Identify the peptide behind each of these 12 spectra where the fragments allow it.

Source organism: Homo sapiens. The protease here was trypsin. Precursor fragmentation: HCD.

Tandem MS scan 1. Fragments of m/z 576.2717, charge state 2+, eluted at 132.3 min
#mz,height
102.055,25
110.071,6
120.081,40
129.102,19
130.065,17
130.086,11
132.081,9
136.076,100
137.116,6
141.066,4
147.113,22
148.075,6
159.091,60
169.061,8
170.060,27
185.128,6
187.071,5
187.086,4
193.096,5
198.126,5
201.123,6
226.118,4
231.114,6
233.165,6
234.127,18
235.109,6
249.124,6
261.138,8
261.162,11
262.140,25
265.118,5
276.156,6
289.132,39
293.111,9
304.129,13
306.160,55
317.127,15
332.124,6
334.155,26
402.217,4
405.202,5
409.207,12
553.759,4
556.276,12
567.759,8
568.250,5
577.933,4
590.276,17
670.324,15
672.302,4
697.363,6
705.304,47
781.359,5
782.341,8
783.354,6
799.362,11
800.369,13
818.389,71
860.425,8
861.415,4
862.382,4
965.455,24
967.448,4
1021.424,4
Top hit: WFLN[Deamidated]GQEEK [0.99]
Chemical formula: C53H74N12O17; Mass error: -0.6 ppm; Cleavages seen: 7 of 8; Protein: HLA class II histocompatibility antigen, DRB1 beta chain (HLA-DRB1, P01911); Protein positions: 160-168; Measured neutral mass: 1150.529 Da; Residues whose order the peaks leave open: G5-Q6
Explained peaks: 102.055 -> imm. E, 120.081 -> imm. F, 129.102 -> y1-H2O, 130.086 -> y1-NH3, 147.113 -> y1, 159.091 -> imm. W, 233.165 -> int FL-CO, 261.162 -> int FL, 276.156 -> y2, 306.160 -> a2, 334.155 -> b2, 405.202 -> y3, 567.759 -> precursor-NH3(2+), 590.276 -> y5, 705.304 -> y6, 818.389 -> y7, 965.455 -> y8

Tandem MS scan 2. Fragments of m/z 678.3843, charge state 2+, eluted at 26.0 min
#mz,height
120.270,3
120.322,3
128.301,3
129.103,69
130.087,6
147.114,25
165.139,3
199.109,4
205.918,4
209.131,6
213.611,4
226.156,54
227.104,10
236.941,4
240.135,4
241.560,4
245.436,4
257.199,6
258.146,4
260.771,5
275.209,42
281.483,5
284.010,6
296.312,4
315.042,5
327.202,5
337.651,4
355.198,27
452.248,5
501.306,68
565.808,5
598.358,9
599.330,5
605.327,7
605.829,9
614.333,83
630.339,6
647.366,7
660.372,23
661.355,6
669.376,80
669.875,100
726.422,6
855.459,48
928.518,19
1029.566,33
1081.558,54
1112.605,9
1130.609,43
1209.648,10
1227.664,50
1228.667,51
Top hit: KPTTGLQEPEKK [0.99]
Chemical formula: C59H102N16O20; Mass error: +6.2 ppm; Cleavages seen: 9 of 11; Protein: GTP-binding protein Di-Ras3 (DIRAS3, O95661); Protein positions: 201-212; Measured neutral mass: 1354.754 Da; Residues whose order the peaks leave open: G5-L6, P9-E10
Explained peaks: 129.103 -> y1-H2O, 130.087 -> y1-NH3, 147.114 -> y1, 199.109 -> int PT, 209.131 -> b2-NH3, 226.156 -> b2, 227.104 -> int EP, 240.135 -> int EK-H2O, 257.199 -> y2-H2O, 258.146 -> int EK, 275.209 -> y2, 327.202 -> b3, 355.198 -> b7-NH3(2+), 501.306 -> y4, 565.808 -> y10(2+), 598.358 -> b6, 605.327 -> b11(2+), 605.829 -> y11-NH3(2+), 614.333 -> y11(2+), 630.339 -> y5, 669.376 -> precursor-H2O(2+), 669.875 -> precursor-NH3(2+), 726.422 -> b7, 855.459 -> b8, 928.518 -> y8, 1029.566 -> y9, 1081.558 -> b10, 1112.605 -> y10-H2O, 1130.609 -> y10, 1209.648 -> b11, 1227.664 -> y11, 1228.667 -> y11 isotope

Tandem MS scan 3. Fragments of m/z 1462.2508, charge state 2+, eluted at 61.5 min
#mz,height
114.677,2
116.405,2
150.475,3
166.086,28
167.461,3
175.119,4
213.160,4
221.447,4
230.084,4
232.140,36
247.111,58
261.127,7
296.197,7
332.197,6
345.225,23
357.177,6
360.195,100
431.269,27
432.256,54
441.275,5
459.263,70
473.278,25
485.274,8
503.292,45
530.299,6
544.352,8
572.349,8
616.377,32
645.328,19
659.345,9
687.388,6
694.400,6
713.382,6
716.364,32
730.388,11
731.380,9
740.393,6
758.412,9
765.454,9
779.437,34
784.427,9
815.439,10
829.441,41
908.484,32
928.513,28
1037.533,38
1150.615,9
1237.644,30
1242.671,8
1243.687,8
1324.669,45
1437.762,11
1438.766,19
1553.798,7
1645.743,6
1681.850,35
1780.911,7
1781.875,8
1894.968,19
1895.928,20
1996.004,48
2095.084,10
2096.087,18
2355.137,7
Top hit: VM[Oxidation]LVIDAAVTNVEDLSSLEEYLASLGR [0.99]
Chemical formula: C127H211N31O45S; Mass error: -0.9 ppm; Cleavages seen: 24 of 26; Protein: Neuroglobin (NGB, Q9NPG2); Protein positions: 68-94; Measured neutral mass: 2922.487 Da; Residues whose order the peaks leave open: V1-M2, E13-D14
Explained peaks: 175.119 -> y1, 213.160 -> int LV, 232.140 -> y2, 247.111 -> b2, 261.127 -> int M[Oxidation]L, 296.197 -> b3-CH4SO, 332.197 -> a3, 345.225 -> y3, 357.177 -> int DAAV, 360.195 -> b3, 431.269 -> a4, 432.256 -> y4, 459.263 -> b4, 473.278 -> int M[Oxidation]LVI, 485.274 -> y5-H2O, 503.292 -> y5, 544.352 -> a5, 572.349 -> b5, 616.377 -> y6, 687.388 -> b6, 740.393 -> b7-H2O, 758.412 -> b7, 765.454 -> b8-CH4SO, 779.437 -> y7, 829.441 -> b8, 908.484 -> y8, 928.513 -> b9, 1037.533 -> y9, 1150.615 -> y10, 1237.644 -> y11, 1242.671 -> b12, 1324.669 -> y12, 1437.762 -> y13, 1438.766 -> y13 isotope, 1681.850 -> y15, 1780.911 -> y16, 1894.968 -> y17, 1996.004 -> y18, 2095.084 -> y19, 2096.087 -> y19 isotope

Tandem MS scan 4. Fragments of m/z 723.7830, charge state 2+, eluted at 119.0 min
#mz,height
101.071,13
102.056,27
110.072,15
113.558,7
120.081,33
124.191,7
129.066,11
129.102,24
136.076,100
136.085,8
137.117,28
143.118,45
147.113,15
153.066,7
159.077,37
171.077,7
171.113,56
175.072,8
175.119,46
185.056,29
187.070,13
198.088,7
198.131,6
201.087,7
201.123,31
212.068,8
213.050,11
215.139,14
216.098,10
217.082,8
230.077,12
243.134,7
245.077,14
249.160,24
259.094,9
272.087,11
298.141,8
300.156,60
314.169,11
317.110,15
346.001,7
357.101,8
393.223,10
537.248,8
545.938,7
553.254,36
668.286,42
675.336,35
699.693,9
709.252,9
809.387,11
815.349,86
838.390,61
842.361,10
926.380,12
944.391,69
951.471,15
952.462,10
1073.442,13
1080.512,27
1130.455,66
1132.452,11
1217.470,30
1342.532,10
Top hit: NN[Deamidated]SGEEFDC[Carbamidomethyl]AFR [0.70]; N[Deamidated]NSGEEFDC[Carbamidomethyl]AFR [0.25]
Localization is not certain.
Protein: RNA cytosine C(5)-methyltransferase NSUN2 (NSUN2, Q08J23); Protein positions: 591-602; Measured neutral mass: 1445.551 Da
Explained peaks for the leading candidate: 102.056 -> imm. E, 120.081 -> imm. F, 175.119 -> y1, 212.068 -> b2-H2O, 213.050 -> b2-NH3, 230.077 -> b2, 317.110 -> b3, 357.101 -> b4-NH3, 393.223 -> y3, 553.254 -> y4, 668.286 -> y5, 815.349 -> y6, 926.380 -> y7-H2O, 944.391 -> y7, 1073.442 -> y8, 1130.455 -> y9

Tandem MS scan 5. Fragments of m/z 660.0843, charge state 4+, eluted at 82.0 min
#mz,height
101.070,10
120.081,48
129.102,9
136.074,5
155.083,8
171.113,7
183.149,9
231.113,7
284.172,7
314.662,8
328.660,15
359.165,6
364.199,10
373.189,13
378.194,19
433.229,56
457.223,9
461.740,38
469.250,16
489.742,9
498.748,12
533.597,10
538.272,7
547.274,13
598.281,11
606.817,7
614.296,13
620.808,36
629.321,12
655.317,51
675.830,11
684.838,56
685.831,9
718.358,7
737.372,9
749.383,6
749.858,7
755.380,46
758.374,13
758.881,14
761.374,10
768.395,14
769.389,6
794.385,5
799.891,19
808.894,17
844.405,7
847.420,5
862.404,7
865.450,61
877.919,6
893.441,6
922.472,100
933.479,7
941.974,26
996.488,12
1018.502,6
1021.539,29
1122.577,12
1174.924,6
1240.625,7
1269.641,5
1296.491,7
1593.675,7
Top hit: [Acetyl]-YKGQHVPGSPFQFTVGPLGEGGAHK [0.99]
Chemical formula: C121H177N33O34; Mass error: -2.1 ppm; Cleavages seen: 15 of 24; Protein: Filamin-A (FLNA, P21333); Protein positions: 2216-2240; Measured neutral mass: 2636.308 Da; Residues whose order the peaks leave open: Y1-H5, G8-S9, G19-E20, G21-A23, H24-K25
Explained peaks: 101.070 -> imm. Q, 120.081 -> imm. F, 129.102 -> y1-H2O, 136.074 -> imm. Y, 155.083 -> int PG, 171.113 -> int LG, 284.172 -> y2, 328.660 -> b5(2+), 373.189 -> b3-H2O, 378.194 -> b6(2+), 433.229 -> y9(2+), 461.740 -> y10(2+), 469.250 -> y5, 489.742 -> b9-H2O(2+), 498.748 -> b9(2+), 538.272 -> b10-H2O(2+), 547.274 -> b10(2+), 614.296 -> int PGSPFQ, 620.808 -> b11(2+), 655.317 -> y7, 675.830 -> b12-H2O(2+), 684.838 -> b12(2+), 737.372 -> b6-H2O, 749.858 -> b13-NH3(2+), 755.380 -> b6, 758.374 -> b13(2+), 758.881 -> b13(2+) isotope, 768.395 -> y8, 799.891 -> b14-H2O(2+), 808.894 -> b14(2+), 865.450 -> y9, 893.441 -> y18(2+), 922.472 -> y10, 941.974 -> y19(2+), 996.488 -> b9, 1021.539 -> y11, 1122.577 -> y12

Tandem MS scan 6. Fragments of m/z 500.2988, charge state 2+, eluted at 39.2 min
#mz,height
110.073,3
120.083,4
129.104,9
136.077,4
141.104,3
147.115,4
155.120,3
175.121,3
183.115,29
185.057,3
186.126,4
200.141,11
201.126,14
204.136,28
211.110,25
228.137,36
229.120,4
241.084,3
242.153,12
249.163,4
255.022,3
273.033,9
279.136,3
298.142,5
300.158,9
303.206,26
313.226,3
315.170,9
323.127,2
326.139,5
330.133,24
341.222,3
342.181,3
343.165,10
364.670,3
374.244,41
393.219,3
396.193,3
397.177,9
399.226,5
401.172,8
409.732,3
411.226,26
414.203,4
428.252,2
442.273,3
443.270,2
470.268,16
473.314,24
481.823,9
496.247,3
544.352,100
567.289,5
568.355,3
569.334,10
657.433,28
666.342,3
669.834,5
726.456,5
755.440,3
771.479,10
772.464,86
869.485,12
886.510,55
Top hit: INN[Deamidated]IAVAVGK [0.99]
Chemical formula: C44H78N12O14; Mass error: +7.0 ppm; Cleavages seen: 9 of 9; Protein: Integral membrane protein GPR180 (GPR180, Q86V85); Protein positions: 58-67; Measured neutral mass: 998.583 Da; Residues whose order the peaks leave open: none
Explained peaks: 129.104 -> y1-H2O, 147.115 -> y1, 186.126 -> y2-H2O, 200.141 -> a2, 201.126 -> int N[Deamidated]I-CO, 204.136 -> y2, 211.110 -> b2-NH3, 228.137 -> b2, 229.120 -> int N[Deamidated]I, 242.153 -> int AVA, 300.158 -> int N[Deamidated]IA, 303.206 -> y3, 315.170 -> a3, 326.139 -> b3-NH3, 341.222 -> int AVAV, 343.165 -> b3, 374.244 -> y4, 399.226 -> int N[Deamidated]IAV, 414.203 -> int NN[Deamidated]IA, 473.314 -> y5, 544.352 -> y6, 657.433 -> y7, 755.440 -> y8-NH3, 772.464 -> y8, 869.485 -> y9-NH3, 886.510 -> y9

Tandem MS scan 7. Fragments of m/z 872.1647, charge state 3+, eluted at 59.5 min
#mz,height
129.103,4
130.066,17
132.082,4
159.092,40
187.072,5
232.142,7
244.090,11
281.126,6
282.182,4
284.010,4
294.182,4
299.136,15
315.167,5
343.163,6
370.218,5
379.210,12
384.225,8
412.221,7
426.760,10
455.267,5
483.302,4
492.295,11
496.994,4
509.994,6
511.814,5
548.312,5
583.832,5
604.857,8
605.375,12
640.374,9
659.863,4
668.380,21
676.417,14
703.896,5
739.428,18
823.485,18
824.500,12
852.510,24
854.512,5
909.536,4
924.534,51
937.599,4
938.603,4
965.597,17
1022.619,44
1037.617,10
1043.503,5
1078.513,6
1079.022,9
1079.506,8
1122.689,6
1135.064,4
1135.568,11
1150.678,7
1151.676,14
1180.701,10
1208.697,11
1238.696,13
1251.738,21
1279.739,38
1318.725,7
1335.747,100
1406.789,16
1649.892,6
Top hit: GRPFPLALLGWAPSNITFALLFGR [0.99]
Chemical formula: C127H192N32O28; Mass error: +5.3 ppm; Cleavages seen: 15 of 23; Protein: Cytochrome P450 2W1 (CYP2W1, Q8TAV3); Protein positions: 163-186; Measured neutral mass: 2613.472 Da; Residues whose order the peaks leave open: G1-A7, S14-N15, G23-R24
Explained peaks: 159.092 -> imm. W, 232.142 -> y2, 281.126 -> int PSN-H2O, 282.182 -> int PLA, 299.136 -> int PSN, 315.167 -> int SNI, 370.218 -> b7(2+), 379.210 -> y3, 412.221 -> int PSNI, 426.760 -> b8(2+), 455.267 -> int PFPL, 483.302 -> b9(2+), 492.295 -> y4, 511.814 -> b10(2+), 604.857 -> b11(2+), 605.375 -> y5, 640.374 -> b12(2+), 659.863 -> y12-NH3(2+), 676.417 -> y6, 703.896 -> y13(2+), 739.428 -> b7, 823.485 -> y7, 852.510 -> b8, 924.534 -> y8, 937.599 -> a9, 938.603 -> a9 isotope, 965.597 -> b9, 1022.619 -> b10, 1037.617 -> y9, 1180.701 -> a11, 1208.697 -> b11, 1238.696 -> y11, 1251.738 -> a12, 1279.739 -> b12, 1318.725 -> y12-NH3, 1335.747 -> y12, 1406.789 -> y13, 1649.892 -> y15

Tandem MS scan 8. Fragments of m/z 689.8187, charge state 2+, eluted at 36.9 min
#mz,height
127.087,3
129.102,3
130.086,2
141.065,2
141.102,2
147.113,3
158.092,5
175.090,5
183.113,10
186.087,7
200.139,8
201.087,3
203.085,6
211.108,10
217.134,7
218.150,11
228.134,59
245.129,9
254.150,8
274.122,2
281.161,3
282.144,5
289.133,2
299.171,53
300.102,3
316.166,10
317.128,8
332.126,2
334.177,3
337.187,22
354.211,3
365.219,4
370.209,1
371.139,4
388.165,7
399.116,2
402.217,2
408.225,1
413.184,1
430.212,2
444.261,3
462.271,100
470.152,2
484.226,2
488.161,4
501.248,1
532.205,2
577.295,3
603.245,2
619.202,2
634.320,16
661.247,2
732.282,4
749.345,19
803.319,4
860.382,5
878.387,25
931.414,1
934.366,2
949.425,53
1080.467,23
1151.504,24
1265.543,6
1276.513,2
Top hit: INAMAEDGDPFAK [0.99]
Chemical formula: C59H91N15O21S; Mass error: -0.4 ppm; Cleavages seen: 12 of 12; Protein: Fibroblast growth factor 8 (FGF8, P55075); Protein positions: 91-103; Measured neutral mass: 1377.623 Da; Residues whose order the peaks leave open: none
Explained peaks: 129.102 -> y1-H2O, 130.086 -> y1-NH3, 147.113 -> y1, 158.092 -> int NA-CO, 175.090 -> int AM-CO, 186.087 -> int NA, 200.139 -> a2, 201.087 -> int AE, 203.085 -> int AM, 211.108 -> b2-NH3, 217.134 -> int PF-CO, 218.150 -> y2, 228.134 -> b2, 245.129 -> int PF, 274.122 -> int AMA, 281.161 -> b3-H2O, 282.144 -> b3-NH3, 299.171 -> b3, 316.166 -> int PFA, 317.128 -> int NAM, 332.126 -> int MAE, 365.219 -> y3, 388.165 -> int NAMA, 402.217 -> a4, 413.184 -> b4-NH3, 430.212 -> b4, 444.261 -> y4-H2O, 462.271 -> y4, 484.226 -> b5-NH3, 501.248 -> b5, 577.295 -> y5, 634.320 -> y6, 749.345 -> y7, 860.382 -> y8-H2O, 878.387 -> y8, 931.414 -> y9-H2O, 949.425 -> y9, 1080.467 -> y10, 1151.504 -> y11, 1265.543 -> y12

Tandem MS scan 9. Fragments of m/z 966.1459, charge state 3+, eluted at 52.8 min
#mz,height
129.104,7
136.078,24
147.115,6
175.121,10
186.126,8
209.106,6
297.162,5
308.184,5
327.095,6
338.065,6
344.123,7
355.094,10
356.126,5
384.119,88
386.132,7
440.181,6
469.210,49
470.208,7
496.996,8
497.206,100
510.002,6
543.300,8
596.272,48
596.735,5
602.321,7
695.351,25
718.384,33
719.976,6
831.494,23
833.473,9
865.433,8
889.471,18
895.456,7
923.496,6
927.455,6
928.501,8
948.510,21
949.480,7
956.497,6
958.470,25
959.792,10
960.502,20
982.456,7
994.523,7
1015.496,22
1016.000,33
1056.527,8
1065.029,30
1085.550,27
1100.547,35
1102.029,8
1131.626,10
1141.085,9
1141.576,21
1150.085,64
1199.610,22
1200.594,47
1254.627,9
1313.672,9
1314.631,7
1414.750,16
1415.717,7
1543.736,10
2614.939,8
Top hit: [Acetyl]-NNDLVVAVNGESVETLDHDSVVEMIR [0.90]
Chemical formula: C121H198N34O46S; Mass error: +8.2 ppm; Cleavages seen: 16 of 25; Measured neutral mass: 2895.416 Da; Residues whose order the peaks leave open: N1-D3, G10-E11, E14-T15, S20-I25
Explained peaks: 175.121 -> y1, 386.132 -> b3, 833.473 -> y7, 865.433 -> y15(2+), 948.510 -> y8, 949.480 -> y17-H2O(2+), 958.470 -> y17(2+), 1015.496 -> y18(2+), 1016.000 -> y18(2+) isotope, 1056.527 -> y19-NH3(2+), 1065.029 -> y19(2+), 1085.550 -> y9, 1100.547 -> y20(2+), 1141.085 -> y21-H2O(2+), 1141.576 -> y21-NH3(2+), 1150.085 -> y21(2+), 1199.610 -> y22(2+), 1200.594 -> y10, 1254.627 -> b12, 1313.672 -> y11, 1543.736 -> y13

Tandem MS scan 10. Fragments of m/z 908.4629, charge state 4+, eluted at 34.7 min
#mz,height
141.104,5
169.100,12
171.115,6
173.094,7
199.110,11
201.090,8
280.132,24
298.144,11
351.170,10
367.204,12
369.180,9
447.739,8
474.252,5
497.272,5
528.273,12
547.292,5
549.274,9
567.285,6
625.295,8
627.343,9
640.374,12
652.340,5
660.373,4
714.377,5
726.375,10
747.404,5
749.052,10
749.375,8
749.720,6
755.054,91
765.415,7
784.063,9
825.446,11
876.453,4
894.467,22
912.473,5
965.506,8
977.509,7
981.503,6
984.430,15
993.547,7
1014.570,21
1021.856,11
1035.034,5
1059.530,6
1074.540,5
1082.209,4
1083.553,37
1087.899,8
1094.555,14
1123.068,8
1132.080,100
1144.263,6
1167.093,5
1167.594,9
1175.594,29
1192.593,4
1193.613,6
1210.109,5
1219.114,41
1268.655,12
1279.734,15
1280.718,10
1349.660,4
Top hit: EAPAPTPTSLEVSSPPDTTEEEDHKPKLC[Carbamidomethyl]RLAK [0.90]
Chemical formula: C155H252N42O56S; Mass error: +9.4 ppm; Cleavages seen: 8 of 32; Protein: Putative PDZ domain-containing protein PDZK1P1 (PDZK1P1, A8MUH7); Protein positions: 234-266; Measured neutral mass: 3629.822 Da; Residues whose order the peaks leave open: E1-A2, P5-T6, P7-L10, S13-D17, T18-K33
Explained peaks: 173.094 -> a2, 201.090 -> b2, 280.132 -> b3-H2O, 298.144 -> b3, 351.170 -> b4-H2O, 367.204 -> int PAPT, 369.180 -> b4, 528.273 -> int PTSLE, 549.274 -> b6-H2O, 567.285 -> b6, 627.343 -> int PTSLEV, 652.340 -> y16(3+), 965.506 -> b10, 1094.555 -> b11, 1144.263 -> y31(3+), 1167.093 -> y20-H2O(2+), 1167.594 -> y20-NH3(2+), 1175.594 -> b12-H2O, 1193.613 -> b12, 1349.660 -> b14-H2O

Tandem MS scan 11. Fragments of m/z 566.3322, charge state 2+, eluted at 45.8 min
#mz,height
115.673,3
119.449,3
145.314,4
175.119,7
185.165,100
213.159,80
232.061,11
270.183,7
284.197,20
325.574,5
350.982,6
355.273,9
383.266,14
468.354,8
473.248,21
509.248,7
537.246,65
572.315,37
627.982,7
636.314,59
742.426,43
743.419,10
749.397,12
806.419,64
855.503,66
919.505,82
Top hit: LVLGLVSM[Oxidation]AGR [0.99]
Chemical formula: C49H90N14O14S; Mass error: +1.5 ppm; Cleavages seen: 6 of 10; Protein: BolA-like protein 1 (BOLA1, Q9Y3E2); Protein positions: 6-16; Measured neutral mass: 1130.650 Da; Residues whose order the peaks leave open: L1-V2, S7-G10
Explained peaks: 175.119 -> y1, 185.165 -> a2, 213.159 -> b2, 270.183 -> int VLG, 284.197 -> int LGL, 355.273 -> a4, 383.266 -> b4, 473.248 -> y5-CH4SO, 537.246 -> y5, 572.315 -> y6-CH4SO, 636.314 -> y6, 742.426 -> y8-CH4SO, 749.397 -> y7, 806.419 -> y8, 855.503 -> y9-CH4SO, 919.505 -> y9

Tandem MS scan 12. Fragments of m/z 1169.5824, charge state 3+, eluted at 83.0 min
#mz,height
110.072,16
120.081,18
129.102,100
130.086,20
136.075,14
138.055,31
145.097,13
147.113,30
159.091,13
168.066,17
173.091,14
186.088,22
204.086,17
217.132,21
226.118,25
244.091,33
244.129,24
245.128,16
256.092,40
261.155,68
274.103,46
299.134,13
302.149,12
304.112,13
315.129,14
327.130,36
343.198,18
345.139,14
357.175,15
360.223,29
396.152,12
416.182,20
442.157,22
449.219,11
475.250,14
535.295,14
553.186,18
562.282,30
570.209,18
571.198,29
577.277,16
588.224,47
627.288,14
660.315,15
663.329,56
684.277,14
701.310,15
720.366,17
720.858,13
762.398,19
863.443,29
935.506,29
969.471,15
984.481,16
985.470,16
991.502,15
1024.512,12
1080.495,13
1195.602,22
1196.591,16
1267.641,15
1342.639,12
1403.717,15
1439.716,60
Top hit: GDTANEIGQVLHFENVKDVPFGFQTVTSDVNK with an M+1 precursor [0.85]; another sequence or form [0.15]
Chemical formula: C155H237N41O52; Cleavages seen: 16 of 31; Protein: Serpin B5 (SERPINB5, P36952); Protein positions: 48-79; Measured neutral mass: 3505.725 Da (M+1 peak); Residues whose order the peaks leave open: G1-T3, N5-E6, G8-D18, P20-F21, G22-F23
Explained peaks: 110.072 -> imm. H, 120.081 -> imm. F, 129.102 -> y1-H2O, 130.086 -> y1-NH3, 145.097 -> int TA-CO, 147.113 -> y1, 173.091 -> int TA, 186.088 -> int AN, 217.132 -> int PF-CO, 244.091 -> int NE, 244.129 -> y2-NH3, 245.128 -> int PF, 256.092 -> b3-H2O, 261.155 -> y2, 274.103 -> b3, 302.149 -> int PFG, 304.112 -> int TSD, 315.129 -> int ANE, 327.130 -> b4-H2O, 343.198 -> y3-NH3, 345.139 -> b4, 357.175 -> int NEI, 360.223 -> y3, 442.157 -> b5-NH3, 449.219 -> int PFGF, 475.250 -> y4, 562.282 -> y5, 570.209 -> b6-H2O, 571.198 -> b6-NH3, 577.277 -> int PFGFQ, 588.224 -> b6, 663.329 -> y6, 684.277 -> b7-NH3, 701.310 -> b7, 720.366 -> y13(2+), 762.398 -> y7, 863.443 -> y8, 984.481 -> b18(2+), 991.502 -> y9, 1195.602 -> y11, 1439.716 -> y13